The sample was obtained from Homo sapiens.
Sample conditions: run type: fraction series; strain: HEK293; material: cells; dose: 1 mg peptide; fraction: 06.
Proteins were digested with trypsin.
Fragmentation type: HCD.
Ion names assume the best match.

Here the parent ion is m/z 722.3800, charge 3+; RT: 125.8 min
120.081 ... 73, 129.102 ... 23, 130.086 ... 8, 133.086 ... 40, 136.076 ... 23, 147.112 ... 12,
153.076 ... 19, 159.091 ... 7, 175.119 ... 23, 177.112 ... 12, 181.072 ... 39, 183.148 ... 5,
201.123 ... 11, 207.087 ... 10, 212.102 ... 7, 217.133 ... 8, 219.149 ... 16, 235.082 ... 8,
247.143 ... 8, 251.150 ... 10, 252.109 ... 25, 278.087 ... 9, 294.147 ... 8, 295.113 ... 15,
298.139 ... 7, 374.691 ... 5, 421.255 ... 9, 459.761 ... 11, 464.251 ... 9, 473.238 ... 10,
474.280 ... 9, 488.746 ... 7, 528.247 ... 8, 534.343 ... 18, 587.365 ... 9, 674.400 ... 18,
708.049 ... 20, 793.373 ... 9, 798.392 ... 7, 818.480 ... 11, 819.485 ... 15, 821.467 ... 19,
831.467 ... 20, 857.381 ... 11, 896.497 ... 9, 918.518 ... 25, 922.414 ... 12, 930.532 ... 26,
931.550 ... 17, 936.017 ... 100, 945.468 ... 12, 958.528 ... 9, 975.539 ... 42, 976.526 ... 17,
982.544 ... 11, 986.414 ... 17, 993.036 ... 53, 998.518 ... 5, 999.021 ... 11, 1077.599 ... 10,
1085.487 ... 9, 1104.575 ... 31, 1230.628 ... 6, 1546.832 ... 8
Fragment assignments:
immonium F: 120.081
a1: 153.076
immonium W: 159.091
y1: 175.119
b1: 181.072
internal SL: 201.123
internal NP: 212.102
internal VF-CO: 219.149
internal VF: 247.143
b2-NH3: 278.087
b2: 295.113
y7^2+: 459.761
b8-NH3^2+: 473.238
y3: 474.280
y4: 587.365
y5: 674.400
b7-NH3: 798.392
y6: 821.467
y7: 918.518
y16^2+: 936.017
b8-NH3: 945.468
y8: 975.539
y17^2+: 993.036
y9: 1104.575
y13: 1546.832
Match: [+43.0058]-HNPARPVFVEGPFSLWLR, probability 0.99
Modified residues: carbamylation on the N-terminus | Elemental formula: C102H149N29O24 | Calculated mass: 2164.1330 Da | Precursor mass error: -6.9 ppm | Intensity explained: 54% | Measured neutral mass: 2164.118 Da | Order not fixed by the main ion series: P3-R5, P6-V9, W16-L17